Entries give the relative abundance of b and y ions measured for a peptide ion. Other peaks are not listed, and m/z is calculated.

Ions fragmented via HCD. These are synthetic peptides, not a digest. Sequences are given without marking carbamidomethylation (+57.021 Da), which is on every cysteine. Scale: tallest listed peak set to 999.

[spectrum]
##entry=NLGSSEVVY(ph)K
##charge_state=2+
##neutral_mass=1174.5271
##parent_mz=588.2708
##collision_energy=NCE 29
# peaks
147.113;70 "y1", 228.134;340 "b2", 285.156;40 "b3", 372.188;20 "b4",
390.142;180 "y2", 489.211;160 "y3", 531.249;50 "y9 2+", 588.262;240 "b6",
717.322;50 "y5", 804.354;150 "y6", 891.386;170 "y7", 948.407;999 "y8"

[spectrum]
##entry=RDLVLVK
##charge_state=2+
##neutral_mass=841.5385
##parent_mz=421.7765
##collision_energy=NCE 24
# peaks
147.113;999 "y1", 242.648;20 "b4 2+", 246.181;390 "y2", 272.135;40 "b2",
299.190;80 "b5 2+", 348.724;20 "b6 2+", 359.265;70 "y3", 385.219;30 "b3",
484.288;390 "b4", 571.418;20 "y5", 597.372;979 "b5", 696.440;739 "b6"

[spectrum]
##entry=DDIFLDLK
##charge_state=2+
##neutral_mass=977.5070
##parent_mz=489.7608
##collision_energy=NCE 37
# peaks
147.113;430 "y1", 231.061;440 "b2", 260.197;999 "y2", 344.145;90 "b3",
375.224;450 "y3", 488.308;390 "y4", 635.376;749 "y5", 748.460;150 "y6"

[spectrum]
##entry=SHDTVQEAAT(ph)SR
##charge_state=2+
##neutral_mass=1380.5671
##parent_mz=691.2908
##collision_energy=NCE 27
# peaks
175.119;80 "y1", 225.098;999 "b2", 262.151;420 "y2", 340.125;380 "b3",
441.173;260 "b4", 443.165;60 "y3", 514.202;80 "y4", 540.241;380 "b5",
585.239;140 "y5", 647.775;110 "y11 2+", 668.300;220 "b6", 714.282;130 "y6",
797.342;170 "b7", 842.340;110 "y7", 868.380;140 "b8", 939.417;140 "b9",
941.409;180 "y8", 1042.456;230 "y9", 1120.431;20 "b10", 1157.483;519 "y10"

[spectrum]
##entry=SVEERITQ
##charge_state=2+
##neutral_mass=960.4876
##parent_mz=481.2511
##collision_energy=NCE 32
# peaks
147.076;110 "y1", 187.108;170 "b2", 248.124;80 "y2", 517.309;60 "y4",
601.294;90 "b5", 646.352;240 "y5", 714.378;30 "b6", 775.394;999 "y6",
815.426;40 "b7", 874.463;10 "y7"

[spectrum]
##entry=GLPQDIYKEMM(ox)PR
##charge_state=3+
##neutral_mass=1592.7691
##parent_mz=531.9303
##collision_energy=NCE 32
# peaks
171.113;160 "b2", 175.119;210 "y1", 272.172;110 "y2", 404.196;80 "y6 2+",
419.207;20 "y3", 485.728;70 "y7 2+", 542.270;70 "y8 2+", 550.248;150 "y4",
599.783;260 "y9 2+", 663.813;240 "y10 2+", 679.290;260 "y5", 712.339;999 "y11 2+",
807.385;160 "y6", 970.448;200 "y7", 1083.533;40 "y8", 1198.559;80 "y9"

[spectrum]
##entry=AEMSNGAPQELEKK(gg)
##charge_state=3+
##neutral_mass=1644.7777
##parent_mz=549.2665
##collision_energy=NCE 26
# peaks
201.087;519 "b2", 261.156;80 "y1", 316.192;20 "y4 2+", 332.127;50 "b3",
389.251;130 "y2", 419.159;40 "b4", 444.743;20 "y6 2+", 493.269;999 "y7 2+",
518.293;130 "y3", 528.788;60 "y8 2+", 557.299;70 "y9 2+", 590.224;70 "b6",
614.320;100 "y10 2+", 631.377;170 "y4", 657.836;260 "y11 2+", 661.261;90 "b7",
723.356;460 "y12 2+", 760.420;220 "y5", 787.878;30 "y13 2+", 888.479;70 "y6",
985.531;519 "y7", 1113.590;30 "y9"

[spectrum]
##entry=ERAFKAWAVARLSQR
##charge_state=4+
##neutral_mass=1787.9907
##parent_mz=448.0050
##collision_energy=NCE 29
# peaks
175.119;70 "y1", 286.151;20 "b2", 316.679;10 "b5 2+", 352.198;180 "b6 2+",
362.877;40 "y9 3+", 365.720;40 "y6 2+", 386.556;20 "y10 3+", 390.210;20 "y3",
415.254;220 "y7 2+", 429.254;50 "y11 3+", 429.575;40 "b11 3+", 445.238;70 "b7 2+",
450.772;999 "y8 2+", 467.270;20 "b12 3+", 478.277;20 "y12 3+", 480.756;30 "b8 2+",
501.956;20 "y13 3+", 503.294;30 "y4", 504.257;160 "b4", 530.290;30 "b9 2+",
543.812;789 "y9 2+", 579.331;430 "y10 2+", 632.352;190 "b5", 643.378;30 "y11 2+",
703.389;60 "b6"

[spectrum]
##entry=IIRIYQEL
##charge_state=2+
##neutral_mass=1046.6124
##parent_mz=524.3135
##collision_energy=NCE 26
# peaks
132.102;609 "y1", 227.175;100 "b2", 261.145;120 "y2", 383.277;140 "b3",
389.203;70 "y3", 394.245;370 "b6 2+", 458.766;330 "b7 2+", 496.361;140 "b4",
659.424;450 "b5", 787.482;999 "b6", 821.452;320 "y6", 916.525;989 "b7",
934.536;90 "y7"

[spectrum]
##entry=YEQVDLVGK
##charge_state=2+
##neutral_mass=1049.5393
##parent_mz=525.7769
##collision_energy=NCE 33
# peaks
147.113;140 "y1", 204.134;999 "y2", 293.113;669 "b2", 303.203;589 "y3",
379.724;10 "y7 2+", 416.287;380 "y4", 421.172;220 "b3", 520.240;30 "b4",
531.314;649 "y5", 630.382;659 "y6", 635.267;30 "b5", 748.351;10 "b6",
758.441;789 "y7", 887.483;370 "y8"